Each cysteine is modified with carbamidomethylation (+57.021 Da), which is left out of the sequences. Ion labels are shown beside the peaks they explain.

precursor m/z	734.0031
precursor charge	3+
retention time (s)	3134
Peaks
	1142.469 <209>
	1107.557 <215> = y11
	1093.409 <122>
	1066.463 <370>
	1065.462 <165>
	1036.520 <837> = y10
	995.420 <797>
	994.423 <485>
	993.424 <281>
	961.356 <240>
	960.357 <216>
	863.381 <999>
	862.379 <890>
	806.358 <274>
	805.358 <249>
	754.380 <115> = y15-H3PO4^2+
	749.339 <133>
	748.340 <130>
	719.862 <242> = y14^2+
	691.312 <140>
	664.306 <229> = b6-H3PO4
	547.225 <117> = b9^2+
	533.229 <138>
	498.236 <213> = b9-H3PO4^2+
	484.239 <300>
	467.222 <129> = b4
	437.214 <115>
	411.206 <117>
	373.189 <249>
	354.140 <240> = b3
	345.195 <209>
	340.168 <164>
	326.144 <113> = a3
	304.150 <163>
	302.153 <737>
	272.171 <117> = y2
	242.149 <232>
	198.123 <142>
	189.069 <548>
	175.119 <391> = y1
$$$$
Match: [Acetyl]-SSHLQS[Phospho]PPHAPSSAAFGFPR
ID confidence: probable
Alternative assignments: nothing close
Modifications: acetylation on the N-terminus and phosphorylation on S6
Calculated mass: 2198.9899 Da
Precursor error: -1.1 ppm
Backbone bonds with an ion: 7 of 19
Precursor neutral mass: 2198.987 Da
Order not shown by the fragments: S1-H3, Q5-S6, P7-H9, P11-F18

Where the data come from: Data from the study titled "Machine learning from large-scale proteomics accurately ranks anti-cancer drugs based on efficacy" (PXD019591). Taxon: Homo sapiens. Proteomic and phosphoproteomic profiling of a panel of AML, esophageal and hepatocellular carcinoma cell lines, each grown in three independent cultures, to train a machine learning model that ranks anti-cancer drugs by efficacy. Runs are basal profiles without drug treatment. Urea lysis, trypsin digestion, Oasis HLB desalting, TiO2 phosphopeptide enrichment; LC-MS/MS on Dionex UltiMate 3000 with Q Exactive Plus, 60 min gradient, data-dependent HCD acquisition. Sample conditions: material: cancer cell line. Enzymatic digestion was performed using trypsin. For these measurements the instrument was Q Exactive Plus and fragmentation was done by HCD.